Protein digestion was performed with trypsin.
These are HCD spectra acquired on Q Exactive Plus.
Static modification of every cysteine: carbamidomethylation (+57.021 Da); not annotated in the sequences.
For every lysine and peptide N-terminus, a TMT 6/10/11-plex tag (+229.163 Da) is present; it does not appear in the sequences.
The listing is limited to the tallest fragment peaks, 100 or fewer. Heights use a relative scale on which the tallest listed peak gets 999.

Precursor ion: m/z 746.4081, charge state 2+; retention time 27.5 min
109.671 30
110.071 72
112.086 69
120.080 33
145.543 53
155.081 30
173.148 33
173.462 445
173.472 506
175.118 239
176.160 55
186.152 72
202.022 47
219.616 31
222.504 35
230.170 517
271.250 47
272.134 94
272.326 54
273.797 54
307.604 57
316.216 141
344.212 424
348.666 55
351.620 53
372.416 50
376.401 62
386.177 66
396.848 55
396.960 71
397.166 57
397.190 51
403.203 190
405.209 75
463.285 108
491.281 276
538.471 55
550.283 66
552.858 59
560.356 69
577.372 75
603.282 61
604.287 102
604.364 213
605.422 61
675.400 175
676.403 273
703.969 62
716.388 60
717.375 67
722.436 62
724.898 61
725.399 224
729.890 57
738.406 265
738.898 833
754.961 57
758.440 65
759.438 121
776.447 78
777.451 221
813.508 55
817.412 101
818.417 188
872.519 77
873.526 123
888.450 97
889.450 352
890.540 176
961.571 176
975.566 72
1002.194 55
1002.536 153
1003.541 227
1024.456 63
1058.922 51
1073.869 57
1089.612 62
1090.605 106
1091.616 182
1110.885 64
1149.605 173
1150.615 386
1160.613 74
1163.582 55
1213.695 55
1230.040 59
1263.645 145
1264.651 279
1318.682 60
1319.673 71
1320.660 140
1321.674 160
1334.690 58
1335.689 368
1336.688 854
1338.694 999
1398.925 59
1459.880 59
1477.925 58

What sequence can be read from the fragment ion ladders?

With m/z 746.4081 and charge 2+, the precursor has a neutral mass of 1490.802 Da.

y ions in order from the C-terminus, measured from water plus a proton (19.018):
y1 175.118: +156.100 = R
y3 403.203: +228.085 = a gap that may be M + P, or N + N (this step gives no order)
y5 603.282: +200.079 = a gap that may be A + E (this step gives no order)
y7 817.412: +214.130 = a gap that may be L/I + T (this step gives no order)
y8 888.450: +71.038 = A
Subtract the last y ion from the whole peptide (MH+): 603.36 = residues left unassigned

Reading the b ions from the N-terminus, with a proton (1.007) as the start:
b1 344.212: +343.205 = N with the terminal +229.16
b2 491.281: +147.069 = F
b3 604.364: +113.083 = L/I
b4 675.400: +71.036 = A
b5 776.447: +101.047 = T
b(n) 1089.612: +313.165 = residues left unassigned
What remains between the final b ion and the whole peptide (MH+, less water)? 384.19 = residues left unassigned

Across the two ladders, b 776.447 to the complement of y 603.282: 113.09 = L/I

Together the steps give NFLATL(200.079 Da)(228.085 Da)R, with each open stretch written as its mass. Mass does not tell L from I, so L stands for either.

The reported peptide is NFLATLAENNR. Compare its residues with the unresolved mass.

The gap of 200.079 is AE, calculated 200.080.
The gap of 228.085 is NN, calculated 228.086.
Total: 1490.804 Da calculated, 1490.802 Da from the precursor.

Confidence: 0.99
Ion assignments:
mz,ion
112.086,immonium R-NH3
120.080,immonium F
175.118,y1
230.170,intact tag
272.134,y2-NH3
316.216,a1
344.212,b1
386.177,y3-NH3
403.203,y3
463.285,a2
491.281,b2
603.282,y5
604.364,b3
675.400,b4
758.440,b5-H2O
776.447,b5
817.412,y7
888.450,y8
1089.612,b8